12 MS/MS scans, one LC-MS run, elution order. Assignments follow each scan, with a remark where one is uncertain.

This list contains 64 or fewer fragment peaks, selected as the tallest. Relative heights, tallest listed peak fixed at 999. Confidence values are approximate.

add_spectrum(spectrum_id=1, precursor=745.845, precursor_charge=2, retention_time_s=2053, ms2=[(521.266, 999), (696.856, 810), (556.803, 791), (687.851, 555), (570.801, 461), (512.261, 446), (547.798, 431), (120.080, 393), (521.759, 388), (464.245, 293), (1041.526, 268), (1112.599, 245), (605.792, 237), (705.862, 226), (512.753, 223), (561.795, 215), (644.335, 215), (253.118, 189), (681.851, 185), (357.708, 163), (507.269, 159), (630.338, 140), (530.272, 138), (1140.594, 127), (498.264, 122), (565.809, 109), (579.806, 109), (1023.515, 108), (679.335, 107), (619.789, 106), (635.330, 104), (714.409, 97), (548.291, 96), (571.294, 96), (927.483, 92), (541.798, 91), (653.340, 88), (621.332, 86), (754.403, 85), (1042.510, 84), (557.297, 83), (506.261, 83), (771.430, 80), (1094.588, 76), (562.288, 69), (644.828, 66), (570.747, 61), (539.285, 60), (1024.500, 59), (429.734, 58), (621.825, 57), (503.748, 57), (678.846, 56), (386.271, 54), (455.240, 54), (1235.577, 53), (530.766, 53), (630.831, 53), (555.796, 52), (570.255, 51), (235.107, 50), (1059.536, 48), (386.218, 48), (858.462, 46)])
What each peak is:
y2 +FS	253.12
b1 +[TMT6plex]-R	386.27
b5	714.41
b6 +G	771.43
b6++	386.22
b7 +S	858.46
b7++	429.73
b9++ +S[Phospho]N	570.26
b10++ +V	619.79
y2-H2O	235.11
b6-NH3	754.40
b8-H3PO4	927.48
b8-H3PO4++	464.25
b9-H3PO4	1041.53
b9-H3PO4++	521.27
b10-H3PO4	1140.59
b10-H3PO4++	570.80
b11-H3PO4++	644.34
precursor-H3PO4++	696.86
Imm-F	120.08
Suggested sequence: [TMT6plex]-RAGAEGSS[Phospho]NVFS, probability 99%
Mods: a TMT 6/10/11-plex tag on the N-terminus and phosphorylation on S8; Monoisotopic mass: 1489.6765 Da; Matched intensity: 40%; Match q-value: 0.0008; Precursor neutral mass: 1489.675 Da; Specificity: one end was not made by the enzyme

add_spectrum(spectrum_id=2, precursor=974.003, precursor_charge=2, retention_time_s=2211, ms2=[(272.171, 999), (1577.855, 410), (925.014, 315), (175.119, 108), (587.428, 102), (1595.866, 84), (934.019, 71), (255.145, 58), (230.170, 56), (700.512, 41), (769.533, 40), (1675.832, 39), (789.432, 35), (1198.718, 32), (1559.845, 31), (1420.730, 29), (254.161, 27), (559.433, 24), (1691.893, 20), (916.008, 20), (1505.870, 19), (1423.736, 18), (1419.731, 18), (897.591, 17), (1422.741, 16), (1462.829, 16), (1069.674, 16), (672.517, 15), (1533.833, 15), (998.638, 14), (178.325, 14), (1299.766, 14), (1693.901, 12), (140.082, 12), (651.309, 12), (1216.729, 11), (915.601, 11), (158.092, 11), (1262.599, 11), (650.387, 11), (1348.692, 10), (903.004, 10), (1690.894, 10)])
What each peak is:
y1 +R	175.12
y2 +P	272.17
b1 +[TMT6plex]-K[TMT6plex]	587.43
b2 +I	700.51
b4 +SQ	915.60
b7 +TAQ[Deamidated]	1216.73
b10 +T[Phospho]YD	1675.83
y1-NH3	158.09
y2-H2O	254.16
y2-NH3	255.15
y11-H3PO4	1262.60
b3-H2O	769.53
b4-H2O	897.59
b5-H2O	998.64
b6-H2O	1069.67
b7-H2O	1198.72
b8-H3PO4	1299.77
b8-H3PO4++	650.39
b9-H3PO4	1462.83
b10-H3PO4	1577.86
b10-H3PO4++	789.43
a1	559.43
a2	672.52
precursor-H3PO4++	925.01
whole tag	230.17
Suggested sequence: [TMT6plex]-K[TMT6plex]ISQTAQ[Deamidated]T[Phospho]YDPR, probability 85%
Mods: a TMT 6/10/11-plex tag on the N-terminus, a TMT 6/10/11-plex tag on K1, deamidation on Q7 and phosphorylation on T8; Monoisotopic mass: 1945.9916 Da; Matched intensity: 85%; Precursor neutral mass: 1945.991 Da

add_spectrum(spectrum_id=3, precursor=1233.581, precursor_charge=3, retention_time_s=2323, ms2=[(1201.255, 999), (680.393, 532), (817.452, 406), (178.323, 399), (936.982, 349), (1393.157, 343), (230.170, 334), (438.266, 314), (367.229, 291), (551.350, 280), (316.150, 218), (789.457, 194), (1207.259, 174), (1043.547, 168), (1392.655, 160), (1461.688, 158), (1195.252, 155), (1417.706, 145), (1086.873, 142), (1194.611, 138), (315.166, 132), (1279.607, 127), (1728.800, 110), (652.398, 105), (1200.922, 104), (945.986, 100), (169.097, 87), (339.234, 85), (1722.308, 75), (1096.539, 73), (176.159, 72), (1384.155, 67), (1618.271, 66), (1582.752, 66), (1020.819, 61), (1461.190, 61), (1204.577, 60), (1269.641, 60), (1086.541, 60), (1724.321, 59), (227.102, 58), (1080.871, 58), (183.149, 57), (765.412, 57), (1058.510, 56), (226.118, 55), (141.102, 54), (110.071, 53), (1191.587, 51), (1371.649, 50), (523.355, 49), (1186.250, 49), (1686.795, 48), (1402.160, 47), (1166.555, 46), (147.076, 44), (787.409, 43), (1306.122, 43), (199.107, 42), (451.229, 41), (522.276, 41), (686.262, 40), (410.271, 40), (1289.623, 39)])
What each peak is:
y1 +Q	147.08
y3 +PA	315.17
y11	1194.61
b1 +[TMT6plex]-H	367.23
b2 +A	438.27
b3 +L	551.35
b4 +E	680.39
b5 +H	817.45
b7 +PE	1043.55
b7++	522.28
b9 +PE	1269.64
y14-H3PO4	1417.71
y15-H3PO4++	787.41
y18-H3PO4++	936.98
a1	339.23
a2	410.27
a3	523.36
a4	652.40
a5	789.46
internal ALEH	451.23
Imm-H	110.07
whole tag	230.17
Suggested sequence: [TMT6plex]-HALEHPEPESEQNGLERPGS[Phospho]GRETPQ[Deamidated]PIPAQ picked at isotope +1, probability 60%; or [TMT6plex]-HALEHPEPESEQNGLERPGS[Phospho]GRETPQPIPAQ[Deamidated] picked at isotope +1, probability 30%
Precursor neutral mass: 3697.721 Da (M+1 peak)

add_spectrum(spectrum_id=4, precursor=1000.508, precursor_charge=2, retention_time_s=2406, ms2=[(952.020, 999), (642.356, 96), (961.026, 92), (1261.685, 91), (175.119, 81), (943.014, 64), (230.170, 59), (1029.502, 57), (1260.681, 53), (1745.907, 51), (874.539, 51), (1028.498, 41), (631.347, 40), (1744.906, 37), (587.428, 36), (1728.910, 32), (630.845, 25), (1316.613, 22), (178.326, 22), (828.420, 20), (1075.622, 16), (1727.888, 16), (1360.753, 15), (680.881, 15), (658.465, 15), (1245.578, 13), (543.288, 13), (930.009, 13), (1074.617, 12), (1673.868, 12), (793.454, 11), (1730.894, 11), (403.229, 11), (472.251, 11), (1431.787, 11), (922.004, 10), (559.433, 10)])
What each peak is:
y1 +R	175.12
y3 +LN[Deamidated]	403.23
b1 +[TMT6plex]-K[TMT6plex]	587.43
b2 +A	658.47
b4 +TD	874.54
b6 +AE	1074.62
b8 +AD	1260.68
b8++	630.85
y4-H3PO4	472.25
y5-H3PO4	543.29
y6-H3PO4	642.36
y8-H3PO4	828.42
y10-H3PO4	1028.50
a1	559.43
whole tag	230.17
Suggested sequence: [TMT6plex]-K[TMT6plex]ATDAEADVAS[Phospho]LN[Deamidated]R, probability 75%
Precursor neutral mass: 1999.001 Da

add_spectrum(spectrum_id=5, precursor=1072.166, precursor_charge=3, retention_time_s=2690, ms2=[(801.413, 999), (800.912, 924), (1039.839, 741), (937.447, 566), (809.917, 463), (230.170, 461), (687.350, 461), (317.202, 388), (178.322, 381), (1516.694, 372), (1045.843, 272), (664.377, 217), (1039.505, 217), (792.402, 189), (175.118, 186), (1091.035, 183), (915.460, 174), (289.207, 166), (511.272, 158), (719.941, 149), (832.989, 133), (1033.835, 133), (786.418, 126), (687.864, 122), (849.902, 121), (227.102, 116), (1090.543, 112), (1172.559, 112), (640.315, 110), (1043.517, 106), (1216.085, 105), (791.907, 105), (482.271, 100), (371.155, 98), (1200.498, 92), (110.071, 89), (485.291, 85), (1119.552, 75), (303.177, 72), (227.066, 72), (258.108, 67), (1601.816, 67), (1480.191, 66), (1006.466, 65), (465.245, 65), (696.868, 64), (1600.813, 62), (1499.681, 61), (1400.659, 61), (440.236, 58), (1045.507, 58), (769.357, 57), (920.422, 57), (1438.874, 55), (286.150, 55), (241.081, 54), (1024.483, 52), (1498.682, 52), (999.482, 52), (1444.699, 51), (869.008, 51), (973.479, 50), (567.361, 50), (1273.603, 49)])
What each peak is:
y1 +R	175.12
y2 +Q	303.18
y3 +H	440.24
y4 +A	511.27
y5 +E	640.32
y6 +E	769.36
y8 +PA	937.45
y9 +S	1024.48
y12++ +VRL	696.87
y14++ +PE	809.92
b1 +[TMT6plex]-S	317.20
b3 +PA	485.29
b5 +SD	687.35
b6 +V	786.42
b7 +Q[Deamidated]	915.46
b8 +Q	1043.52
b9 +E	1172.56
y2-NH3	286.15
y8-NH3	920.42
y9-H2O	1006.47
y10-H2O	1119.55
y12-H2O++	687.86
y14-H2O	1600.81
y14-H2O++	800.91
y26-H3PO4++	1400.66
b13-H3PO4	1498.68
b19-H3PO4++	1090.54
a1	289.21
precursor-H3PO4+++	1039.51
internal PE	227.10
internal Q[Deamidated]Q	258.11
internal PASD	371.16
internal PEVR	482.27
Imm-H	110.07
whole tag	230.17
y14-H2O++ isotope	801.41
precursor-H3PO4+++ isotope	1039.84
b13-H3PO4 isotope	1499.68
y14-H2O isotope	1601.82
Suggested sequence: [TMT6plex]-SPASDVQ[Deamidated]QET[Phospho]GADPEVRLSPAEEAHQR, probability 90%
Mods: a TMT 6/10/11-plex tag on the N-terminus, deamidation on Q7 and phosphorylation on T10; Monoisotopic mass: 3213.4778 Da; Matched intensity: 72%; Precursor neutral mass: 3213.476 Da

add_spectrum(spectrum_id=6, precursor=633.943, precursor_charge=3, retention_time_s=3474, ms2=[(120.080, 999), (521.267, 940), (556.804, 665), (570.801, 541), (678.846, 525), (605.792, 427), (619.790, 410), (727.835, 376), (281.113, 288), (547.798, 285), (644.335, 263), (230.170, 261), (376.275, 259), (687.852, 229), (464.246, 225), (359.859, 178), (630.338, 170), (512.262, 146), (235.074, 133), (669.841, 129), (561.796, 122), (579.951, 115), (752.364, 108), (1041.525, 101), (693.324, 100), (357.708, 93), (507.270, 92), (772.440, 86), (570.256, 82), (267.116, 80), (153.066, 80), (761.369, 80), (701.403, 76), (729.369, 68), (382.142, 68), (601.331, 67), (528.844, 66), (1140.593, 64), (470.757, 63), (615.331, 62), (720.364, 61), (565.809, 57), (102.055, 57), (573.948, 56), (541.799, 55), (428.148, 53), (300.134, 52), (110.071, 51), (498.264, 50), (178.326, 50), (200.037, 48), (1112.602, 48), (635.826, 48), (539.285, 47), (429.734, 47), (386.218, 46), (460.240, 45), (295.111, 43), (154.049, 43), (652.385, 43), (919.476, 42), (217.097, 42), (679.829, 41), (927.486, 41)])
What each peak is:
y2 +FD	281.11
y3 +M[Oxidation]	428.15
b5++	357.71
b6++ +G	386.22
b7++ +S	429.73
b9++ +S[Phospho]N	570.26
b10++ +V	619.79
b11++ +F	693.32
b8-H3PO4	927.49
b8-H3PO4++	464.25
b9-H3PO4	1041.53
b9-H3PO4++	521.27
b10-H3PO4	1140.59
b10-H3PO4++	570.80
b11-H3PO4++	644.34
b12-H3PO4++	687.85
b12-H2O++	727.84
b13-H3PO4++	761.37
internal SM[Oxidation]	235.07
internal M[Oxidation]F-CO	267.12
internal M[Oxidation]F	295.11
internal FSM[Oxidation]	382.14
Imm-E	102.06
Imm-F	120.08
whole tag	230.17
Suggested sequence: [TMT6plex]-RAGAEGSS[Phospho]NVFSM[Oxidation]FD, probability 85%; or [TMT6plex]-RAGAEGS[Phospho]SNVFSM[Oxidation]FD, probability 15%
These differ only in where the modification sits.
Mods: a TMT 6/10/11-plex tag on the N-terminus, phosphorylation on S8 and oxidation on M13; Monoisotopic mass: 1898.8073 Da; Matched intensity: 55%; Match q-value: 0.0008; Precursor neutral mass: 1898.807 Da; Specificity: one end was not made by the enzyme

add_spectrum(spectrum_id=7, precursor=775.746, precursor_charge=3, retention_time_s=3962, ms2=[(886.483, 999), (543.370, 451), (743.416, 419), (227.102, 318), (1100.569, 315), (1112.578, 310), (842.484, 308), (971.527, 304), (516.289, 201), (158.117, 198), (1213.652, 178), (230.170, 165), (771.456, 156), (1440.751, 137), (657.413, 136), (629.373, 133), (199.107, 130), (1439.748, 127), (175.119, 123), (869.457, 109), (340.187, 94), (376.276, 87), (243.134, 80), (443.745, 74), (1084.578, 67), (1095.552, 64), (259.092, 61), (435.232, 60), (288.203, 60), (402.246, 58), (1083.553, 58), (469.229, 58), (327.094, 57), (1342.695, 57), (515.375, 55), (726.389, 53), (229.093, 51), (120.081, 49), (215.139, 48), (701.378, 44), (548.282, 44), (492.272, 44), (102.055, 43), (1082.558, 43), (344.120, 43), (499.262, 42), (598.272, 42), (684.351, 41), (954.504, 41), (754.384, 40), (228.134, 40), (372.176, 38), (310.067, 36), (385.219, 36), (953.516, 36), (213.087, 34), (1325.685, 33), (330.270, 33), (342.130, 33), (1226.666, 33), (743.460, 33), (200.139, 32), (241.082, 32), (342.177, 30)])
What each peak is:
y1 +R	175.12
y2 +I	288.20
y3 +N	402.25
y4 +N	516.29
y5 +L	629.37
y6 +N	743.42
y7 +V	842.48
y8 +E	971.53
y9 +E	1100.57
y10 +L	1213.65
y11 +E	1342.70
y12 +P	1439.75
b2 +[TMT6plex]-IK[Lactyl]	543.37
b3 +N	657.41
b4 +N	771.46
b5 +D	886.48
b5++	443.75
b6++ +P	492.27
b7 +E	1112.58
y3-NH3	385.22
y4-NH3	499.26
y6-NH3	726.39
y8-H2O	953.52
y8-NH3	954.50
y9-H2O	1082.56
y9-NH3	1083.55
b5-NH3	869.46
b5-NH3++	435.23
b7-NH3	1095.55
b7-NH3++	548.28
a2	515.38
a4	743.46
a7	1084.58
internal PE-CO	199.11
internal NL-CO	200.14
internal DP	213.09
internal EL-CO	215.14
internal PE	227.10
internal NL	228.13
internal NN	229.09
internal EE-H2O	241.08
internal EL	243.13
internal EE	259.09
internal PEL	340.19
internal DPE	342.13
internal NLN	342.18
internal NND	344.12
internal ELE	372.18
internal PELE	469.23
internal PELEE	598.27
Imm-E	102.06
whole tag	230.17
y12 isotope	1440.75
Suggested sequence: [TMT6plex]-IK[Lactyl]NNDPELEEVNLNNIR, probability 75%
Precursor neutral mass: 2324.216 Da

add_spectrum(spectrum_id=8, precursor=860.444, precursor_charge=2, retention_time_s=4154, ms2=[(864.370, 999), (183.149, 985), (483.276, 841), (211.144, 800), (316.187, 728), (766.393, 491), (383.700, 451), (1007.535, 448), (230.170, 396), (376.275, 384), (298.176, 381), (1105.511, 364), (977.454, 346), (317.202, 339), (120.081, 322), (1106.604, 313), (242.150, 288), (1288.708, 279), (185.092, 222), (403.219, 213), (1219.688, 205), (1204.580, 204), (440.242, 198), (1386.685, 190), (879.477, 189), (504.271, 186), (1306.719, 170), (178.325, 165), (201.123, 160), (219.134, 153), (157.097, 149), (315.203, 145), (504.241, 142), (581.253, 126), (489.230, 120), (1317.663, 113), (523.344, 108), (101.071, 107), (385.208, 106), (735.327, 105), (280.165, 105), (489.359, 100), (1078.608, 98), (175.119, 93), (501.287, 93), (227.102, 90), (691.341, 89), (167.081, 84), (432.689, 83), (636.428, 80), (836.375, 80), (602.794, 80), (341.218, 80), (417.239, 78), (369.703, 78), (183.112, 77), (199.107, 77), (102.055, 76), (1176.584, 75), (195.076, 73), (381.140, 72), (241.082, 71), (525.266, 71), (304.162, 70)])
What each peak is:
y2 +LS	219.13
y3 +P	316.19
y4 +S	403.22
b1 +[TMT6plex]-S	317.20
b3 +PS[Phospho]	581.25
b5 +PG	735.33
b6 +E	864.37
b7 +L	977.45
b8 +Q	1105.51
b9 +V	1204.58
b10 +L	1317.66
y2-H2O	201.12
y3-H2O	298.18
y4-H2O	385.21
b3-H3PO4	483.28
b6-H3PO4	766.39
b7-H3PO4	879.48
b8-H3PO4	1007.54
b9-H3PO4	1106.60
b10-H3PO4	1219.69
b11-H3PO4	1306.72
b11-H2O	1386.69
a6	836.38
a9	1176.58
internal SP-CO	157.10
internal SP-H2O	167.08
internal PL-CO	183.15
internal SP	185.09
internal PL	211.14
internal LQ	242.15
internal LQV	341.22
internal PGELQ	525.27
Imm-Q	101.07
Imm-E	102.06
whole tag	230.17
Suggested sequence: [TMT6plex]-SPS[Phospho]PGELQVLSPLS, probability 99%
Mods: a TMT 6/10/11-plex tag on the N-terminus and phosphorylation on S3; Monoisotopic mass: 1718.8695 Da; Matched intensity: 73%; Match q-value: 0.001; Precursor neutral mass: 1718.873 Da; Specificity: one end was not made by the enzyme

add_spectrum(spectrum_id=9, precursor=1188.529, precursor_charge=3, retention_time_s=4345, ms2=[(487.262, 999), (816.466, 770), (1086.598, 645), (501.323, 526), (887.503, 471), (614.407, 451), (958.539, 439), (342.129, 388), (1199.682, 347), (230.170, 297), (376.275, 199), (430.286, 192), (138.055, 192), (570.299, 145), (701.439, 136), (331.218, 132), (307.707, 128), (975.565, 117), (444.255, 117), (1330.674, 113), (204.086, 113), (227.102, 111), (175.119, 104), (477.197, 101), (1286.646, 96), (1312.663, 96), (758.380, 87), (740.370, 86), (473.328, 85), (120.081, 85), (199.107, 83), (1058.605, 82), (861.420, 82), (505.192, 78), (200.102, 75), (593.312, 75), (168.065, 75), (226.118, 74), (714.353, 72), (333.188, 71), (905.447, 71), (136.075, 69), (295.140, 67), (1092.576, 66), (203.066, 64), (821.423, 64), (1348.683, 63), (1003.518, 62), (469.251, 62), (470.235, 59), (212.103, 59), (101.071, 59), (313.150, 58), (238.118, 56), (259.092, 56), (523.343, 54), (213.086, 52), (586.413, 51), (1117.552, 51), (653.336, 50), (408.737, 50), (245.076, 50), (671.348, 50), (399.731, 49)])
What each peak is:
y1 +R	175.12
y3 +GT	333.19
y5 +PG	487.26
b1 +[TMT6plex]-T	331.22
b2 +V	430.29
b3 +A	501.32
b4 +I	614.41
b5 +S	701.44
b6 +D	816.47
b7 +A	887.50
b8 +A	958.54
b9 +Q	1086.60
b10 +L	1199.68
y5-H2O	469.25
y5-NH3	470.24
y6-H3PO4	570.30
y7-H3PO4	671.35
y8-H3PO4	758.38
y9-H3PO4	905.45
y14-H3PO4	1330.67
a3	473.33
a4	586.41
a9	1058.61
internal TP	199.11
internal AQ	200.10
internal SD	203.07
internal PGG	212.10
internal PQ	226.12
internal TPGG	313.15
Imm-Q	101.07
Imm-F	120.08
Imm-Y	136.08
whole tag	230.17
Suggested sequence: [TMT6plex]-TVAISDAAQLPQDY[Phospho]C[Methylthio]TTPGGTLFSTT[Phospho]PGGTR picked at isotope +2, probability 45%; or [TMT6plex]-TVAISDAAQLPQDYC[Methylthio]TT[Phospho]PGGTLFSTT[Phospho]PGGTR picked at isotope +2, probability 40%; or [TMT6plex]-TVAISDAAQLPQDYC[Methylthio]T[Phospho]TPGGTLFSTT[Phospho]PGGTR picked at isotope +2, probability 10%
These differ only in where the modification sits.
Precursor neutral mass: 3562.565 Da (M+2 peak)

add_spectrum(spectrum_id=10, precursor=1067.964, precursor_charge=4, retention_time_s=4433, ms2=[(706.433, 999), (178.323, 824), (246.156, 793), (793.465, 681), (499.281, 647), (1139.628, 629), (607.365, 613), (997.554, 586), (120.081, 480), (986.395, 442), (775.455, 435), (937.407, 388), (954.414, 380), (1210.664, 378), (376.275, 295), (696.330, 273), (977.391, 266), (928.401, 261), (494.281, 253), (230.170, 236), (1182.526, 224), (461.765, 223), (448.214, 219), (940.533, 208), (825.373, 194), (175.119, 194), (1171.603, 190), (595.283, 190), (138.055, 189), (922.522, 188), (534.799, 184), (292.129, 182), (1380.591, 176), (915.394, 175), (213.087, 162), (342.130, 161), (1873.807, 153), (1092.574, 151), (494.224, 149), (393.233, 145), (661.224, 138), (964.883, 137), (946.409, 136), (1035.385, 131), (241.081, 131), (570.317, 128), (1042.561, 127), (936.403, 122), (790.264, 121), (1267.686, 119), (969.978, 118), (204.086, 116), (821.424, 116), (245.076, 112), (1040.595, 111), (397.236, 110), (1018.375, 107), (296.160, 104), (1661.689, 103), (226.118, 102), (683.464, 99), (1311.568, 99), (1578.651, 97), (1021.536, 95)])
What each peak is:
y1 +R	175.12
y2 +A	246.16
y4 +SD	448.21
y5 +F	595.28
y6 +T	696.33
y7 +E	825.37
y8 +E	954.41
y10 +LD	1182.53
y11 +E	1311.57
y17++	1035.39
b1 +[TMT6plex]-Y	393.23
b2 +T	494.28
b3 +L	607.37
b4 +V	706.43
b5 +S	793.47
b6 +F	940.53
b7 +G	997.55
b9 +AA	1139.63
b10 +A	1210.66
b11 +G	1267.69
y8-H2O	936.40
y12-H3PO4	1380.59
y17-H3PO4++	986.40
b5-H2O	775.46
b6-H2O	922.52
internal ED	245.08
internal SFG	292.13
internal PPT	296.16
Imm-F	120.08
whole tag	230.17
y8-H2O isotope	937.41
Suggested sequence: [TMT6plex]-YTLVSFGAAAGTGTEEEDGIPPTS[Phospho]ES[Phospho]ELDEETFSDAR picked at isotope +1, probability 55%; or [TMT6plex]-YTLVSFGAAAGTGTEEEDGIPPT[Phospho]SES[Phospho]ELDEETFSDAR picked at isotope +1, probability 35%
These differ only in where the modification sits.
Precursor neutral mass: 4267.827 Da (M+1 peak)

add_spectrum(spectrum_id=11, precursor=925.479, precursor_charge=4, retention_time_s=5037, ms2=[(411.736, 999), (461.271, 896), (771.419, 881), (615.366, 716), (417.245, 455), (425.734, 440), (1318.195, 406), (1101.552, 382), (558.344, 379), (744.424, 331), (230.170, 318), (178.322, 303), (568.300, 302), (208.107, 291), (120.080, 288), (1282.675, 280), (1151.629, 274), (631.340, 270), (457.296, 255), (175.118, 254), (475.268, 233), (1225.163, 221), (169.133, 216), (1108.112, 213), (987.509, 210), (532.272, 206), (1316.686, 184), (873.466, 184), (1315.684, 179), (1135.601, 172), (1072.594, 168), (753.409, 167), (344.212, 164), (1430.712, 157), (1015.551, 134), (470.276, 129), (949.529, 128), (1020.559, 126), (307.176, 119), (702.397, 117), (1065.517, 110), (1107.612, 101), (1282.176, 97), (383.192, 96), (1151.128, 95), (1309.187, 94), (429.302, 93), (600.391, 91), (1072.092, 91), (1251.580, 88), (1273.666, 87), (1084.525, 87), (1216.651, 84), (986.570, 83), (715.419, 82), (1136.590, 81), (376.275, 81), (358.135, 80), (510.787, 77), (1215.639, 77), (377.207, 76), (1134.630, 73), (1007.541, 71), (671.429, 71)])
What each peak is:
y1 +R	175.12
y3 +LQ[Deamidated]	417.25
y4 +D	532.27
y5 +V	631.34
y6 +I	744.42
y7 +E	873.47
y8 +N	987.51
y9 +N	1101.55
y11 +TL	1315.68
y12 +D	1430.71
y15++ +K[TMT6plex]EL	1015.55
y16++ +I	1072.09
y17++ +A	1107.61
y18++ +S	1151.13
y20++ +DF	1282.18
b1 +[TMT6plex]-N	344.21
b2 +I	457.30
b3 +T	558.34
b4 +G	615.37
b5 +S	702.40
b8 +S[Phospho]PV	1065.52
b10 +AD	1251.58
y9-NH3	1084.53
y20-NH3++	1273.67
y21-NH3++	1309.19
b6-H3PO4	771.42
a2	429.30
internal NNE	358.14
internal PVAD	383.19
internal IK[TMT6plex]E	600.39
internal AIK[TMT6plex]E	671.43
internal K[TMT6plex]ELD	715.42
Imm-F	120.08
whole tag	230.17
y16++ isotope	1072.59
y17++ isotope	1108.11
y20++ isotope	1282.68
y11 isotope	1316.69
Suggested sequence: [TMT6plex]-NITGSS[Phospho]PVADFSAIK[TMT6plex]ELDTLNNEIVDLQ[Deamidated]R, probability 90%
Mods: a TMT 6/10/11-plex tag on the N-terminus, phosphorylation on S6, a TMT 6/10/11-plex tag on K15 and deamidation on Q28; Monoisotopic mass: 3697.8857 Da; Matched intensity: 57%; Precursor neutral mass: 3697.887 Da

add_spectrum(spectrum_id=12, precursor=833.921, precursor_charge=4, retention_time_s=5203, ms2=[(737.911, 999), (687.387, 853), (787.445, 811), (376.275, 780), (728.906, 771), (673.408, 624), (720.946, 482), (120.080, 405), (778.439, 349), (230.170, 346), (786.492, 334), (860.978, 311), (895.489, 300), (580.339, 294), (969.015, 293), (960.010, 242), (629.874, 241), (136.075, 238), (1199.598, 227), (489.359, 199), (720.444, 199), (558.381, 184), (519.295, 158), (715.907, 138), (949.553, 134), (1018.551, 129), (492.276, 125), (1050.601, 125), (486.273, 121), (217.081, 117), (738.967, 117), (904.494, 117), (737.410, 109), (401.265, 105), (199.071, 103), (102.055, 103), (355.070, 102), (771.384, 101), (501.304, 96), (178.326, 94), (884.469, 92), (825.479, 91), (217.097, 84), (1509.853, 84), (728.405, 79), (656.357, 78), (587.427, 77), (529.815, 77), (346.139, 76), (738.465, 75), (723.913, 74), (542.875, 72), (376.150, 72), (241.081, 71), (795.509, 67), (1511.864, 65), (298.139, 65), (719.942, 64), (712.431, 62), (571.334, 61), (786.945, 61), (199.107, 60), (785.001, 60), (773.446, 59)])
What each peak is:
y1 +K[TMT6plex]	376.28
y2 +L	489.36
y3 +S[Phospho]	656.36
y4 +D	771.38
y5 +L	884.47
b1 +[TMT6plex]-K[TMT6plex]	587.43
b3++ +VN[Deamidated]	401.27
b5++ +AE	501.30
b6++ +G	529.82
b7++ +T	580.34
b8++ +V	629.87
b9++ +D	687.39
b10++ +T	737.91
b11++ +V	787.45
b12++ +F	860.98
b13++ +S	904.49
b14++ +E	969.02
b15++ +V	1018.55
y3-H3PO4	558.38
y4-H3PO4	673.41
y5-H3PO4	786.49
y6-H3PO4	949.55
y7-H3PO4	1050.60
y8-H3PO4	1199.60
b7-H2O++	571.33
b10-H2O++	728.91
b11-H2O++	778.44
b13-H2O++	895.49
b14-H2O++	960.01
internal DT-H2O	199.07
internal DT	217.08
Imm-E	102.06
Imm-F	120.08
Imm-Y	136.08
whole tag	230.17
Suggested sequence: [TMT6plex]-K[TMT6plex]VN[Deamidated]AEGTVDTVFSEVC[Methylthio]TYLDS[Phospho]LK[TMT6plex], probability 90%
Mods: a TMT 6/10/11-plex tag on the N-terminus, a TMT 6/10/11-plex tag on K1, deamidation on N3, methylthio (MMTS) blocking on C16, phosphorylation on S21 and a TMT 6/10/11-plex tag on K23; Monoisotopic mass: 3331.6577 Da; Matched intensity: 78%; Precursor neutral mass: 3331.655 Da

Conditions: The sample was obtained from Mus musculus. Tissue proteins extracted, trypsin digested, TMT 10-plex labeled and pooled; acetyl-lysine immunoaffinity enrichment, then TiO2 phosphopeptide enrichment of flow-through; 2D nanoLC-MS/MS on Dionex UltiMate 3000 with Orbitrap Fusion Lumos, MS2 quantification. Recorded for this sample: strain: C57BL/6J; material: quadriceps muscle; extract: TiO2 phosphopeptide enrichment (acetyl-lysine flow-through); sex: female; mixed groups: young, aged, aged + Corylin, pooled reference. The protein sample was treated with trypsin for digestion. Which instrument? Orbitrap Fusion Lumos.